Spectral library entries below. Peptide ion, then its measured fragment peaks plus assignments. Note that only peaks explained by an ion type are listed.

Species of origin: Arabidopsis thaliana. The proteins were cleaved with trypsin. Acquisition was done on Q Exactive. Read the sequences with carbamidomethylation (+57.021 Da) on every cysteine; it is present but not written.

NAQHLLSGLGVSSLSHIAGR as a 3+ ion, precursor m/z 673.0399
    175.121 = 5323 = y1
    303.177 = 3212 = y3
    416.266 = 1499 = y4
    464.256 = 2575 = y9 2+
    496.277 = 2990 = b10 2+
    553.322 = 3269 = y5
    564.295 = 1441 = b5
    640.356 = 7481 = y6
    753.445 = 2877 = y7
    840.464 = 4208 = y8
    927.506 = 10000 = y9
    991.532 = 4527 = b10
    1083.594 = 1675 = y11
ID confidence: 99%